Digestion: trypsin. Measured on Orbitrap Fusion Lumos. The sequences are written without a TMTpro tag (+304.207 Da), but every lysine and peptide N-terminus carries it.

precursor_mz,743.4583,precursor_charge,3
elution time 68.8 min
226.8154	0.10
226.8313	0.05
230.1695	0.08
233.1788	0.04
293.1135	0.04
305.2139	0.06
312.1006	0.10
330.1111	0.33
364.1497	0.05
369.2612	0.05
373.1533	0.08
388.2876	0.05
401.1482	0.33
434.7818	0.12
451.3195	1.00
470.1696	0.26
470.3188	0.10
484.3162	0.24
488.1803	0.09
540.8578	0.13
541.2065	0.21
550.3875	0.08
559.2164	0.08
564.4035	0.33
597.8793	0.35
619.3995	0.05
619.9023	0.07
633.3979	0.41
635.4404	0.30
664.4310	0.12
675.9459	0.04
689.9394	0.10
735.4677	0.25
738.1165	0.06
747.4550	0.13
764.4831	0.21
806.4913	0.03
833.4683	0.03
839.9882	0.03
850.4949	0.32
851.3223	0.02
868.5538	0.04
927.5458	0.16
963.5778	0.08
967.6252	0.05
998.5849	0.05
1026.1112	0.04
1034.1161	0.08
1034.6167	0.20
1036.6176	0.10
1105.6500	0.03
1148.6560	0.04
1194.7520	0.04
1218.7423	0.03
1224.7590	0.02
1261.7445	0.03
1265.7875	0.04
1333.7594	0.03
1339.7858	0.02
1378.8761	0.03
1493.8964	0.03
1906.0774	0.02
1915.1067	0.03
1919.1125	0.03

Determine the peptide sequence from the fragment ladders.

The 3+ precursor at m/z 743.4583 corresponds to a neutral mass of 2227.353 Da.

y ladder from the C-terminus, baseline water + proton = 19.018:
y1 451.3195: +432.3017 = K(+304.21)
y2 550.3875: +99.0680 = V
y3 664.4310: +114.0435 = N
y4 735.4677: +71.0367 = A
y5 850.4949: +115.0272 = tentatively D
y6 963.5778: +113.0829 = L/I
y7 1034.6167: +71.0389 = A
y8 1148.6560: +114.0393 = N
y9 1261.7445: +113.0885 = L/I
Taking the last y ion from MH+ leaves 966.62 = an unread stretch

Reading the b ions from the N-terminus, with a proton (1.007) as the start:
b2 868.5538: +867.5465 = a gap that may be K(+304.21) + M, after taking off the terminal +304.21 (this step gives no order)
b3 967.6252: +99.0714 = V
b5 1194.7520: +227.1268 = a gap that may be A + R, or L/I + N, or Q + V (this step gives no order)
b6 1265.7875: +71.0355 = A
b7 1378.8761: +113.0886 = L/I
b8 1493.8964: +115.0203 = tentatively D

Reading, N- to C-terminus: {867.5465}VLNAL{115.0203}ANVK (unresolved stretches are given as masses). Any L could be I.

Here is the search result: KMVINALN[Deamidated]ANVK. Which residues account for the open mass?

The gap of 867.5465 is [TMTpro]-K[TMTpro]M, calculated 867.550.
The gap of 115.0203 is N[Deamidated], calculated 115.027.
Peptide mass: 2227.354 Da (calculated).

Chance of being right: 99%
Fragment annotation: 451.32 [y1], 633.40 [b6++], 597.88 [b5++], 850.49 [y5], 735.47 [y4], 484.32 [b3++], 1034.62 [y7], 747.46 [b8++], 540.86 [b4++], 664.43 [y3], 434.78 [b2++], 689.94 [b7++], 963.58 [y6], 550.39 [y2], 305.21 [cleaved tag], 967.63 [b3], 369.26 [b1++], 1148.66 [y8], 868.55 [b2], 1194.75 [b5], 1265.79 [b6], 839.99 [b10++], 833.47 [y5-NH3], 1378.88 [b7], 1493.90 [b8], 1261.74 [y9]